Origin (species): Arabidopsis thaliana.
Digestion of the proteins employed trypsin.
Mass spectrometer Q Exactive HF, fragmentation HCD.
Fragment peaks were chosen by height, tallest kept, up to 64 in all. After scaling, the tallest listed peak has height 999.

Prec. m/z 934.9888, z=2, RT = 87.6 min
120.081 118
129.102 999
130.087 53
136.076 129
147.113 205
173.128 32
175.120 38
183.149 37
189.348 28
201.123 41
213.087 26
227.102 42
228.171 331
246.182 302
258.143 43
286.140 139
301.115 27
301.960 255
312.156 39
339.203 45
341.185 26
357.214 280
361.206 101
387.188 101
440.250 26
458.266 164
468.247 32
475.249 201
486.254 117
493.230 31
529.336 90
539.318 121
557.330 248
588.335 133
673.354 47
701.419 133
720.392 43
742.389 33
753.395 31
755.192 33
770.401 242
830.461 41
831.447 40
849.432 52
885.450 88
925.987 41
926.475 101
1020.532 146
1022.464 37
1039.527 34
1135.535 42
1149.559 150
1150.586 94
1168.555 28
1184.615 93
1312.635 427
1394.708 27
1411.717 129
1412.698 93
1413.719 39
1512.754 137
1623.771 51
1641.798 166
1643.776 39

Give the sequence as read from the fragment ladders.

From precursor m/z 934.9888 and charge 2+, the neutral mass comes to 1867.963 Da.

Here is the y series, read from the C-terminus and starting from water plus a proton (19.018):
y1 147.113: +128.095 = K
y2 246.182: +99.069 = V
y3 361.206: +115.024 = D
y4 475.249: +114.043 = N
y5 588.335: +113.086 = L/I
y6 701.419: +113.084 = L/I
y7 830.461: +129.042 = E
y8 1020.532: +190.071 = W(+3.99)
y9 1149.559: +129.027 = E
y10 1312.635: +163.076 = Y
y11 1411.717: +99.082 = V
y12 1512.754: +101.037 = T
y13 1641.798: +129.044 = E
Whole peptide (MH+) minus the last y ion: 227.17 = a gap that could be K + V

The b ions, taken from the N-terminus, build up from a proton (1.007):
b2 228.171: +227.164 = a gap that could be K + V
b3 357.214: +129.043 = E
b4 458.266: +101.052 = T
b5 557.330: +99.064 = V
b6 720.392: +163.062 = Y
b7 849.432: +129.040 = E
b ion 1168.555: +319.123 = an unresolved gap
b ion 1394.708: +226.153 = a mass that would fit L/I + L/I
b ion 1623.771: +229.063 = a gap that could be D + N
Difference between MH+ less water and the last b ion: 227.19 = an unresolved gap

Result: [227.164 Da]ETVYEW(+3.99)ELLNDVK, incomplete where a mass is shown. Mass does not tell L from I, so L stands for either.

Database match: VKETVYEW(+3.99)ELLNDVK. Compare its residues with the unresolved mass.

Gap 227.164 -> VK (227.163)
The peptide's calculated mass is 1867.957 Da.

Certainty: strong
Fragment annotation: 147.11 (y1 +K), 246.18 (y2 +V), 361.21 (y3 +D), 475.25 (y4 +N), 588.34 (y5 +L), 701.42 (y6 +L), 830.46 (y7 +E), 1020.53 (y8 +W(+3.99)), 1149.56 (y9 +E), 1312.64 (y10 +Y), 1411.72 (y11 +V), 1512.75 (y12 +T), 1641.80 (y13 +E), 885.45 (y14++ +K), 228.17 (b2 +VK), 357.21 (b3 +E), 458.27 (b4 +T), 557.33 (b5 +V), 720.39 (b6 +Y), 849.43 (b7 +E), 1168.56 (b9 +W(+3.99)E), 1394.71 (b11 +LL), 1623.77 (b13 +ND), 129.10 (y1-H2O), 130.09 (y1-NH3), 339.20 (b3-H2O), 440.25 (b4-H2O), 539.32 (b5-H2O), 529.34 (a5), 925.99 (precursor-H2O++), 926.48 (precursor-NH3++), 173.13 (int. TV-CO), 201.12 (int. TV), 258.14 (int. KE), 493.23 (int. ETVY), 136.08 (immonium Y)